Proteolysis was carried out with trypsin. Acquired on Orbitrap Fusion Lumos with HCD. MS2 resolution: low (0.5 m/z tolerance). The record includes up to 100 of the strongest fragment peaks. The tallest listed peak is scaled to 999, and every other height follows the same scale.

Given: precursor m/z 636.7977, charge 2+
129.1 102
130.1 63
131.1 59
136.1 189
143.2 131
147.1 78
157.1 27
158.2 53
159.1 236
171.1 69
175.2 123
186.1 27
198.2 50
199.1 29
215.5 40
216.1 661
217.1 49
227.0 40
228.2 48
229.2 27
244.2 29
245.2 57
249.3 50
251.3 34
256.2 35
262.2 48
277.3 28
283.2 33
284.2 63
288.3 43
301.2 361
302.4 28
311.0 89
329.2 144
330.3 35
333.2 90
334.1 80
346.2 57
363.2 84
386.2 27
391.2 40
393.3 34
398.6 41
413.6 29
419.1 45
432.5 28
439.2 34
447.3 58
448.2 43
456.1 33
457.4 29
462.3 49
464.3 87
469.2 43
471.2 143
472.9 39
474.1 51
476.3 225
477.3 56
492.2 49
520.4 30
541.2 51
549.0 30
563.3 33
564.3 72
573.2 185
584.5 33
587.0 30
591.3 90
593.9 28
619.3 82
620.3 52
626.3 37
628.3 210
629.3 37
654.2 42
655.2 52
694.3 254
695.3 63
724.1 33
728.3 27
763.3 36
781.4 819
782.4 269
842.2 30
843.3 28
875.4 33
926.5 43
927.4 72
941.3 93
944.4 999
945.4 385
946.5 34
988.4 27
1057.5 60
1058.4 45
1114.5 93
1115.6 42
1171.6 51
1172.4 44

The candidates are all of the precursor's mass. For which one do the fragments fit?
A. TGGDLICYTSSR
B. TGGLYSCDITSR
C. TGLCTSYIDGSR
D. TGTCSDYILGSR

Option B: TGGLYSCDITSR. Matching the b and y ions to the spectrum gives 7 for A, 17 for B, 7 for C and 9 for D.

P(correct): 0.99
Ions assigned:
175.2  y1
262.2  y2
363.2  y3
476.3  y4
591.3  y5
694.3  y6
781.4  y7
944.4  y8
1057.5  y9
1114.5  y10
1171.6  y11
159.1  b2
216.1  b3
329.2  b4
492.2  b5
157.1  y1-H2O
244.2  y2-H2O
245.2  y2-NH3
346.2  y3-NH3
763.3  y7-H2O
926.5  y8-H2O
927.4  y8-NH3
198.2  b3-H2O
301.2  a4
136.1  imm. Y
477.3  y4+i
695.3  y6+i
782.4  y7+i
945.4  y8+i
1058.4  y9+i
1115.6  y10+i
1172.4  y11+i